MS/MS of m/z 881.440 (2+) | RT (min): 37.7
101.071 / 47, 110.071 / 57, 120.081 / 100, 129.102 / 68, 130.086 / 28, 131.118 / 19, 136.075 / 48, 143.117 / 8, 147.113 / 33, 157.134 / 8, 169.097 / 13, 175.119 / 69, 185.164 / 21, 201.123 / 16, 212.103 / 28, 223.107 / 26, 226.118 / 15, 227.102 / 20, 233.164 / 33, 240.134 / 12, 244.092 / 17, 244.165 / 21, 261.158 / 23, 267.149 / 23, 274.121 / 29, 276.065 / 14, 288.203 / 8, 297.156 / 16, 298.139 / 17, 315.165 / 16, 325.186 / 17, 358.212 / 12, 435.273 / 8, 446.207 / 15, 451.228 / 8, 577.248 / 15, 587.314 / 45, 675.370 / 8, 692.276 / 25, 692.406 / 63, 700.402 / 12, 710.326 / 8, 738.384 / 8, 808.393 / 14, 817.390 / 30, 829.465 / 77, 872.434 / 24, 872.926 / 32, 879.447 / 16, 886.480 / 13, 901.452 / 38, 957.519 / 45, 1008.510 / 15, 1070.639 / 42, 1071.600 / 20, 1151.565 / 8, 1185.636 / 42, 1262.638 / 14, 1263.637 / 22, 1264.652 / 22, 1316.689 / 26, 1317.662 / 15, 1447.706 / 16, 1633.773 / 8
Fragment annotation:
- 175.119: y1
- 288.203: y2
- 435.273: y3
- 692.406: y6
- 829.465: y7
- 957.519: y8
- 1185.636: y10
- 1316.689: y11
- 1447.706: y12
- 1633.773: y14
- 817.390: y14 2+
- 315.165: b3
- 446.207: b4
- 577.248: b5
- 692.276: b6
- 675.370: y6-NH3
- 808.393: y14-H2O 2+
- 169.097: b2-NH3
- 297.156: b3-H2O
- 298.139: b3-NH3
- 872.434: parent-H2O 2+
- 872.926: parent-NH3 2+
- 201.123: int. SL
- 233.164: int. LF-CO
- 261.158: int. LF
- 101.071: Q immonium
- 110.071: H immonium
- 120.081: F immonium
Proposed sequence: KGEMMDLQHGSLFLR - firm, 99%
Mods: none
Explained intensity: 53%
From protein: L-lactate dehydrogenase A chain (LDHA, P00338)
Species: Homo sapiens
Measured neutral mass: 1760.865 Da
Order not shown by the fragments: G2-E3, G10-L12

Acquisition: The sample under study is from Homo sapiens. Recorded for this sample: run type: fraction series; strain: MHCC97H; material: cells; health: hepatocellular carcinoma; method: Q Exactive, data-dependent LC-MS/MS. Fragmentation by HCD.